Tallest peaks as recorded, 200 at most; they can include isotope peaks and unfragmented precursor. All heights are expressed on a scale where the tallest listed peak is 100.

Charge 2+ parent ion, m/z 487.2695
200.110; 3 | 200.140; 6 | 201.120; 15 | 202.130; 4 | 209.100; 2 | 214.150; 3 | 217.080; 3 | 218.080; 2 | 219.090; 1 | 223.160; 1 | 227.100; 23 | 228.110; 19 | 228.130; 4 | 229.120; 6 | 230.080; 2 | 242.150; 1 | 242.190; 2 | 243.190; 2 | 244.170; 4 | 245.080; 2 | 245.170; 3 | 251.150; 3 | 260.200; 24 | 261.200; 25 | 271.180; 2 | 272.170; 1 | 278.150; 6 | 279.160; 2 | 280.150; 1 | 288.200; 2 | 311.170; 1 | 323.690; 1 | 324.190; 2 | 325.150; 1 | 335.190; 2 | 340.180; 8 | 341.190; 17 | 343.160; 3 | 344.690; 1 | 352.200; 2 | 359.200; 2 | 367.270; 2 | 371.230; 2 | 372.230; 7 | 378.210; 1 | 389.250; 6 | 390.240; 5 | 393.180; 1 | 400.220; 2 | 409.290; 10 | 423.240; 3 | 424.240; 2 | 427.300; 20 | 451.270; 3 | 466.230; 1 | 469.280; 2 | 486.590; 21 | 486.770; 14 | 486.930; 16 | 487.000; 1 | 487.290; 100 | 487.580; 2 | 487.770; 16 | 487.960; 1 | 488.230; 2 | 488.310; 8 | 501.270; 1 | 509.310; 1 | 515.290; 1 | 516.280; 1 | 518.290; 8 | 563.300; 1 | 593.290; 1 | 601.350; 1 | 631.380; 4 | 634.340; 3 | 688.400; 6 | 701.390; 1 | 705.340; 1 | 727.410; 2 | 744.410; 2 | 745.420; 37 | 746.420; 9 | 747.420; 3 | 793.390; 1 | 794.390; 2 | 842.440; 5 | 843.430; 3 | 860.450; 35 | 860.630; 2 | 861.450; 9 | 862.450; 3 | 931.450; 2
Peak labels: a2 = 201.120; b2 = 229.120; y2-NH3 = 271.180; y2 = 288.200; b4-H2O = 325.150; b4 = 343.160; y3-NH3 = 372.230; y3 = 389.250; y4-NH3 = 501.270; y4 = 518.290; y5 = 631.380; y6 = 688.400; y7-H2O = 727.410; y7 = 745.420; y7 13C = 746.420; y7 13C2 = 747.420; y8-H2O = 842.440; y8-NH3 = 843.430; y8 = 860.450; y8 13C = 861.450; y8 13C2 = 862.450
Top hit: IDGGLETIR
Confidence: 99%
Modifications: none | Chemical formula: C41H72N12O15 | Mass error: +0.4 ppm | Intensity explained: 27% | Bonds covered: 7 of 8 | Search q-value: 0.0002 | Species: Rattus norvegicus | Order not fixed by the main ion series: I8-R9

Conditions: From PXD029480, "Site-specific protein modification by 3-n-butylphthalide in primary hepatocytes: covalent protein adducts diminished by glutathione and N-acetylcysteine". The sample analysed here came from Rattus norvegicus. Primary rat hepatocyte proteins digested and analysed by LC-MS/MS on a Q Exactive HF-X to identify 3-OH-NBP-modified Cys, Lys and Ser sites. Proteolysis was carried out with trypsin. What were the spectra measured on? Q Exactive HF-X.